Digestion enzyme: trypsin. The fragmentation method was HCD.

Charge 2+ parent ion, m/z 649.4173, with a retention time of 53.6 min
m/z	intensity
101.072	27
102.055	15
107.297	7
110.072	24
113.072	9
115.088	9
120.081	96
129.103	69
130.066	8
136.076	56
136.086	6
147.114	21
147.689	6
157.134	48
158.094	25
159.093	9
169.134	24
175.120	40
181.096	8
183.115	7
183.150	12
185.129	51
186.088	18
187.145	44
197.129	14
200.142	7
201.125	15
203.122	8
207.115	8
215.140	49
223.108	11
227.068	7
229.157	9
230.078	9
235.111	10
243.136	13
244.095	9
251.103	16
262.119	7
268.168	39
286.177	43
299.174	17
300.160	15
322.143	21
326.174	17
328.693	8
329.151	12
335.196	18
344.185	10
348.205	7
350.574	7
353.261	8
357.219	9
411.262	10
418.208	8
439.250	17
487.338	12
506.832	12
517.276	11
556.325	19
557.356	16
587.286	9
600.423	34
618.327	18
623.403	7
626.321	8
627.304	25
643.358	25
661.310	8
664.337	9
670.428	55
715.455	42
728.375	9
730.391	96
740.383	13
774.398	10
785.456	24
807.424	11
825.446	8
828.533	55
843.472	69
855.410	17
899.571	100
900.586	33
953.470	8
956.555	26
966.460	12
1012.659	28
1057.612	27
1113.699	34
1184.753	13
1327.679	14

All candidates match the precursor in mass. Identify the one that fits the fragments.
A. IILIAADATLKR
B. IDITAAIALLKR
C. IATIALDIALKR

IATIALDIALKR, option C.

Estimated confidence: 99%
Matched peaks: 157.134 = a2, 158.094 = y1-NH3, 175.120 = y1, 185.129 = b2, 268.168 = b3-H2O, 286.177 = b3, 300.160 = int(ALD), 487.338 = y4, 506.832 = y9²⁺, 557.356 = y10²⁺, 600.423 = y5, 715.455 = y6, 828.533 = y7, 899.571 = y8, 1012.659 = y9, 1113.699 = y10, 1184.753 = y11
Looks chimeric with: ELTLLSSGPNLR (2+), giving 243.136 = b2, 344.185 = b3, 556.325 = y5, 643.358 = y6, 730.391 = y7, 843.472 = y8, 956.555 = y9, 1057.612 = y10